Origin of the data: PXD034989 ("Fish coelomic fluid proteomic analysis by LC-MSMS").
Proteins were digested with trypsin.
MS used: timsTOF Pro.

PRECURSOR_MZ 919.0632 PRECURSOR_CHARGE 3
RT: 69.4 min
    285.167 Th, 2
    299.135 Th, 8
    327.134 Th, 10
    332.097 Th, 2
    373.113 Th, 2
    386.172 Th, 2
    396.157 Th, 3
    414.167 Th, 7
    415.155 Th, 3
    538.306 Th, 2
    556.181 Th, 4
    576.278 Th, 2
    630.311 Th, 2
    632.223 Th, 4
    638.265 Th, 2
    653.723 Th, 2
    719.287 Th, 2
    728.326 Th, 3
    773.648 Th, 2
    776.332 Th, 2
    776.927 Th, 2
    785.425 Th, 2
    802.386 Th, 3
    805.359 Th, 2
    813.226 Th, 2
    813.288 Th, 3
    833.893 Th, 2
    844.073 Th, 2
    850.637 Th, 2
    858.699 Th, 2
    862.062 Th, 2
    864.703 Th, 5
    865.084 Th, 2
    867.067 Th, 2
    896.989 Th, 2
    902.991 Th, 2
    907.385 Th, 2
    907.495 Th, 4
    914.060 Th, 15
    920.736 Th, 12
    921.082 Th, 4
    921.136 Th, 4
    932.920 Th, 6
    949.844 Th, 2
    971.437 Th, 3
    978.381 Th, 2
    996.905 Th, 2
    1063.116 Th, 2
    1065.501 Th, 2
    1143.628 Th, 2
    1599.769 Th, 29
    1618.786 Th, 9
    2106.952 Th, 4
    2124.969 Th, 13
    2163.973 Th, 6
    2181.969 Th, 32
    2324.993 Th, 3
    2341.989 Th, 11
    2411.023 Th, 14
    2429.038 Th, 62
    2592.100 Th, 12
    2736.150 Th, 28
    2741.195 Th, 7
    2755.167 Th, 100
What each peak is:
2755.167 → precursor
2429.038 → y20
2181.969 → y18
1599.769 → y13-H2O
2411.023 → y20-H2O
2124.969 → y17
2592.100 → y21
2341.989 → y19
327.134 → b2
299.135 → a2
414.167 → b3
932.920 → y15^2
2163.973 → y18-H2O
864.703 → y21^3
2106.952 → y17-H2O
556.181 → b4-H2O
2324.993 → y19-NH3
396.157 → b3-H2O
978.381 → b8
386.172 → a3
Call: YYSC[+57.0215]GPYSC[+57.0215]WGVNHNDQIFIM[+15.9949]K
Probability correct: 65%
Lower-ranked matches: YYSC[+57.0215]GPYSC[+57.0215]W[+15.9949]GVNHNDQIFIMK (25%)
Too few site-determining ions to place the modification firmly.